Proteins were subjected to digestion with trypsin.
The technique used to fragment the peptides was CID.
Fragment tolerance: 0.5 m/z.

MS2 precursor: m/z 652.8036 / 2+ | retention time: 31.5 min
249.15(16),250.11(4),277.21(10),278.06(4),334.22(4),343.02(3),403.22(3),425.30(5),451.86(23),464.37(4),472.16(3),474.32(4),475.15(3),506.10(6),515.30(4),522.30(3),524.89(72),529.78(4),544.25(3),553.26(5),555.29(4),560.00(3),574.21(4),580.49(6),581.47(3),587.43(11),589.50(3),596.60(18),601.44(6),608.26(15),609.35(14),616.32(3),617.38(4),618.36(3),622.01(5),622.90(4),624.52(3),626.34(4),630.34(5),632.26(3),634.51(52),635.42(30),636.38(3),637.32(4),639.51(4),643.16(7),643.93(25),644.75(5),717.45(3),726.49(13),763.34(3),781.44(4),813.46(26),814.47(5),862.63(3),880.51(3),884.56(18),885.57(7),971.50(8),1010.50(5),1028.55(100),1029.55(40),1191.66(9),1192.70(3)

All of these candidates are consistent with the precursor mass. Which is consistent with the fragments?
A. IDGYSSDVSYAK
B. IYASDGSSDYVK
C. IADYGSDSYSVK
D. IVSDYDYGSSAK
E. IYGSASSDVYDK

E: IYGSASSDVYDK. Count the b and y ions that match: 3 for A, 5 for B, 2 for C, 2 for D and 13 for E.

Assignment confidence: 99%
Peak labels: 1028.55 y10, 1029.55 y10 isotope, 813.46 y7, 643.93 parent-H2O^2, 884.56 y8, 596.60 y11^2, 249.15 a2, 726.49 y6, 587.43 y11-H2O^2, 277.21 b2, 1191.66 y11, 971.50 y9, 885.57 y8 isotope, 814.47 y7 isotope, 425.30 y3, 1010.50 y10-H2O, 464.37 a5, 334.22 b3, 639.51 y5, 781.44 b8, 474.32 b5-H2O, 763.34 b8-H2O, 403.22 b4-H2O, 1192.70 y11 isotope, 880.51 b9